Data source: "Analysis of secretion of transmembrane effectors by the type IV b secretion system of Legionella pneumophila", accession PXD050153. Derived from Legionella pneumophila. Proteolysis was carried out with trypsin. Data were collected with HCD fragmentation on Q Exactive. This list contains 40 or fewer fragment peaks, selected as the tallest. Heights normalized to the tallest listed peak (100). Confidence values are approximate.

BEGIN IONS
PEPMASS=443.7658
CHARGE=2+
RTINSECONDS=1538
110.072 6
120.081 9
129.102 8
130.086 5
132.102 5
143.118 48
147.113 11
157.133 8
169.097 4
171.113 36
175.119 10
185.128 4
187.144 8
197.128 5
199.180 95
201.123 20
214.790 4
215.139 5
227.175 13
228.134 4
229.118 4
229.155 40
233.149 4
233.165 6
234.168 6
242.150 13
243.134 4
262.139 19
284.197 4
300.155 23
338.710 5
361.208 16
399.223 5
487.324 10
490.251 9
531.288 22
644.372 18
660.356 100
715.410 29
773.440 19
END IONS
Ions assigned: 129.102 [y1-H2O], 130.086 [y1-NH3], 143.118 [int. IG-CO], 147.113 [y1], 171.113 [int. IG], 199.180 [a2], 201.123 [int. EV-CO], 215.139 [int. LE-CO], 227.175 [b2], 229.118 [int. EV], 243.134 [int. LE], 262.139 [y2], 284.197 [b3], 300.155 [int. GLE], 361.208 [y3], 399.223 [int. GLEV], 490.251 [y4], 660.356 [y6], 773.440 [y7]
Assignment: LIGLEVDK
Confidence in the match: 99%
Chemical formula: C40H71N9O13
Theoretical neutral mass: 885.5171 Da
Matched intensity: 66%
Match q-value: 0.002
Termini: one end was not made by the enzyme